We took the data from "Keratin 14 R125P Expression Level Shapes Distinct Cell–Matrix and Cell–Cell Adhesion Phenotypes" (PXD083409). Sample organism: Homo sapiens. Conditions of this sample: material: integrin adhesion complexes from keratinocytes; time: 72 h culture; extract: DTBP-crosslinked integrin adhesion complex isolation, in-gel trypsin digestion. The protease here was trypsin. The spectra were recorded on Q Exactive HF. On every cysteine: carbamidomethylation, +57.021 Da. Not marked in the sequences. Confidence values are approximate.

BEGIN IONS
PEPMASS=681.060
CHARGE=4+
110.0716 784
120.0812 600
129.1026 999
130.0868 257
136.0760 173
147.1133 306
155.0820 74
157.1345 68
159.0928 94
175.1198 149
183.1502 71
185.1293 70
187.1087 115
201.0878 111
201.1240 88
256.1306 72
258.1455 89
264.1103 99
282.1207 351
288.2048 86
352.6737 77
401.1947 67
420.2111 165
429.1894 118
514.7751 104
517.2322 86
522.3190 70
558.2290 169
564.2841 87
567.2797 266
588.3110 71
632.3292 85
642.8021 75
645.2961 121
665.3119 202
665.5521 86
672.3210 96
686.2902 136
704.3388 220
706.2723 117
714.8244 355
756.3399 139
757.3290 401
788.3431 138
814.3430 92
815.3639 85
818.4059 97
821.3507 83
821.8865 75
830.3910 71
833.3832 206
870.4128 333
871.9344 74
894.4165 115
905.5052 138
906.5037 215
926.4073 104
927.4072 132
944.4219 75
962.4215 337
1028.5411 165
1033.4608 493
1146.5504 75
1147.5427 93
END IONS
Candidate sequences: {"SGHFEQAIKEGEDM[+15.9949]IAEEHFGSEK": 0.99}
Elemental formula: C116H173N31O43S
Intensity explained: 70%
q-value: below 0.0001
Species: Homo sapiens
Residues the ladder does not order: S1-H3, K9-E10, G11-D13, G21-E23
What each peak is:
129.1026,y1-H2O
110.0716,Imm-H
120.0812,Imm-F
1033.4608,y9
757.3290,b7
714.8244,b13++
282.1207,b3
962.4215,y8
870.4128,b8
147.1133,y1
567.2797,y5
130.0868,y1-NH3
704.3388,y6
833.3832,y7
558.2290,b5
420.2111,y4
788.3431,b14++
686.2902,b6
429.1894,b4
894.4165,y16-CH4SO++
201.0878,internal AE
926.4073,y16++
264.1103,b3-H2O
258.1455,y2-H2O
564.2841,b10++
517.2322,y9++
815.3639,y7-H2O
352.6737,y6++
944.4219,y8-H2O
1146.5504,y10
185.1293,internal AI
157.1345,internal AI-CO
401.1947,a4